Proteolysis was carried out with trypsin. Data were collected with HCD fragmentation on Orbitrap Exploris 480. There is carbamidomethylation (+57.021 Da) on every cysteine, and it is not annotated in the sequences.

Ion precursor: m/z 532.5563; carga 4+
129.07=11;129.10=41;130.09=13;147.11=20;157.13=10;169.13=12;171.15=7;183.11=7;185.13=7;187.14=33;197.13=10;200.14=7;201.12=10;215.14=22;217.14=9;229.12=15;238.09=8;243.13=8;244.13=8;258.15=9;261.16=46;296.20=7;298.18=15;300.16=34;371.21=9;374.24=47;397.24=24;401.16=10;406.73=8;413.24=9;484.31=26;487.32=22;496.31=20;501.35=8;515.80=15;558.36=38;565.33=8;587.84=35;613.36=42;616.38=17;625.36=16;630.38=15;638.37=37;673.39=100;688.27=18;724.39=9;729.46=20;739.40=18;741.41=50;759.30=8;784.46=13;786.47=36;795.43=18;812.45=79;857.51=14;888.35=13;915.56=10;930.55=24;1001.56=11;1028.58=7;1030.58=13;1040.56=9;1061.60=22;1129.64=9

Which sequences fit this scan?
- TPVVVENITLMCLRILQK [98%]

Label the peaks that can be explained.
129.10 is y1-H2O, 130.09 is y1-NH3, 147.11 is y1, 258.15 is y2-NH3, 296.20 is internal-PVV, 298.18 is b3, 397.24 is b4, 484.31 is y4-NH3, 496.31 is b5, 587.84 is y9 2+, 625.36 is b6, 638.37 is y10 2+, 739.40 is b7, 930.55 is y7, 1061.60 is y8